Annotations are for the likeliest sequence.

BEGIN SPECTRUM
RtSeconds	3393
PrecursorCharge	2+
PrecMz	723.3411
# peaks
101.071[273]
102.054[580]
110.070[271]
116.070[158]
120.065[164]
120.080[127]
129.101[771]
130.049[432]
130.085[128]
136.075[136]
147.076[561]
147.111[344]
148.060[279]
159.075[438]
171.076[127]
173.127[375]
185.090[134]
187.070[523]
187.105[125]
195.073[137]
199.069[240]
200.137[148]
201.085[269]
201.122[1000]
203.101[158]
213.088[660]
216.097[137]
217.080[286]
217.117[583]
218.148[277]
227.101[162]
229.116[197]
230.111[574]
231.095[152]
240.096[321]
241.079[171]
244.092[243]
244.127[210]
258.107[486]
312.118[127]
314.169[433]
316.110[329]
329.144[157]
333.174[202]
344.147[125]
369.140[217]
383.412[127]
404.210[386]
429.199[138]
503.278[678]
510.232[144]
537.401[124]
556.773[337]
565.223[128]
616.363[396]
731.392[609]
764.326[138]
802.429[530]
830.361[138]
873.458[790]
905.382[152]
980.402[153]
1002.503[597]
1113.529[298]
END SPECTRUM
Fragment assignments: imm. Q (101.07); imm. E (102.05); y1-H2O+ (129.10); y1-NH3+ (130.09); y1+ (147.11); a2+ (159.08); b2+ (187.07); y2-H2O+ (200.14); y2-NH3+ (201.12); y2+ (218.15); internal AAN(deam) (258.11); b3+ (316.11); internal AEQ (329.14); y3+ (333.17); y4+ (404.21); y5+ (503.28); y11-H2O++ (556.77); y6+ (616.36); y7+ (731.39); y8+ (802.43); y9+ (873.46); y10+ (1002.50); y11-NH3+ (1113.53)
Putative peptide: DAEQEAAN(deam)IVADAK
Estimated probability: 99%
Other contenders: none
PTMs: deamidation on N8
Chemical formula: C59H96N16O26
Calculated monoisotopic mass: 1444.6682 Da
Mass error: -0.4 ppm
Intensity explained: 52%
Source protein: ATPase (GXM18_12065, A0ABX6J7V3)
Residues: 11-24
Residues whose order the peaks leave open: D1-A2

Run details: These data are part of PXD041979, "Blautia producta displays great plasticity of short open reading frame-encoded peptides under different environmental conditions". Source organism: Blautia producta ATCC 27340 = DSM 2950. Sample conditions: strain: DSM 2950; genome: CP039126; material: cells; time: exponential phase; medium: YCFA; extract: low-molecular-weight fraction, basic depletion (ACN/TEAB). Proteolysis was carried out with trypsin. Fragmentation was done with HCD.